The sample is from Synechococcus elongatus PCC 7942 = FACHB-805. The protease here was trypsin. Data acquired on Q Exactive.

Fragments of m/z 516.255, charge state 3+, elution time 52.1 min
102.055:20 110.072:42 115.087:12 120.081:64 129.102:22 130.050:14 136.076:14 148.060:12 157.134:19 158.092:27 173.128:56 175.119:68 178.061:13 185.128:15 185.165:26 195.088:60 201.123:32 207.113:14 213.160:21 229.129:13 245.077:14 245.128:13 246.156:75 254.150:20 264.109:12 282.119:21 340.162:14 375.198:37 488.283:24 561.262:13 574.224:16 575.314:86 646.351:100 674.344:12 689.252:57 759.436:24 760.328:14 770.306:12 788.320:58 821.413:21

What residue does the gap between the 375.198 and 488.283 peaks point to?
The residue matching the gap of 113.085 is leucine or isoleucine (L/I), residue mass 113.084.

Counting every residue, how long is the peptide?
Number of residues: 14.

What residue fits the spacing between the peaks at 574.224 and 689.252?
The two peaks differ by 115.028; this matches aspartate (D), residue mass 115.027.

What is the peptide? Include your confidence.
{"GHSYEDVLASIEAR": "confident"}

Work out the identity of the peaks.
646.351 y6
575.314 y5
246.156 y2
175.119 y1
195.088 b2
788.320 b7
689.252 b6
173.128 internal-SI-28
110.072 imm H
375.198 y3
201.123 internal-SI
158.092 y1-17
185.165 internal-VL-28
759.436 y7
488.283 y4
282.119 b3
213.160 internal-VL
102.055 imm E
157.134 internal-LA-28
574.224 b5
185.128 internal-LA
760.328 a7
245.077 internal-ED
136.076 imm Y
229.129 y2-17
770.306 b7-18
264.109 b3-18

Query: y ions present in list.
y1, y2, y3, y4, y5, y6 and y7.

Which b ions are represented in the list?
b2, b3, b5, b6 and b7.